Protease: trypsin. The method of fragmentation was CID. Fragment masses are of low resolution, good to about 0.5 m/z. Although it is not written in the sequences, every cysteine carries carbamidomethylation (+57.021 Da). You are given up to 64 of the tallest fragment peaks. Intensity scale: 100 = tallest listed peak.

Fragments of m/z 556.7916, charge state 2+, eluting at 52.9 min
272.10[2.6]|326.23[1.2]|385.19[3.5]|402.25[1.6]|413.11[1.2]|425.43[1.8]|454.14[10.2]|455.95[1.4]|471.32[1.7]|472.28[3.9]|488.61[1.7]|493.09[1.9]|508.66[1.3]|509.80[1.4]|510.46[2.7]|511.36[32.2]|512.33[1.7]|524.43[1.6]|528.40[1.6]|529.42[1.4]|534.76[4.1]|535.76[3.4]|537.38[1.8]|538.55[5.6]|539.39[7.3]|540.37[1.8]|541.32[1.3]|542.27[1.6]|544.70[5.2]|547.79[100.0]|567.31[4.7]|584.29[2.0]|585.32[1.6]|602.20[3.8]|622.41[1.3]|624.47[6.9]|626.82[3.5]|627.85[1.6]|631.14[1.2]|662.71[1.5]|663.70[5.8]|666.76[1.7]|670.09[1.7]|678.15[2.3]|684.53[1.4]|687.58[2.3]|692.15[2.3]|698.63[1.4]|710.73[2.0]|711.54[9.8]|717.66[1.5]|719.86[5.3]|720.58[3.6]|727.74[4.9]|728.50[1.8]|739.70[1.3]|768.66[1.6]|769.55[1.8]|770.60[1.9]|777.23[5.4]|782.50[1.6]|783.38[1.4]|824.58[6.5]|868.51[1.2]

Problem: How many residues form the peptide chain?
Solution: Peptide length = 9 residues.

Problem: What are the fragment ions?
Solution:
  511.36 y4
  624.47 y5 +L
  711.54 y6 +S
  824.58 y7 +L
  272.10 b2-NH3
  385.19 b3-NH3
  472.28 b4-NH3
  547.79 precursor-H2O^2+
  512.33 y4 isotope

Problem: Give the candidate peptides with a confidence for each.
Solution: QCLSLPQTR[Label:13C(6)15N(4)] (0.99)

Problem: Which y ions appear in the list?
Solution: y4, y5, y6 and y7.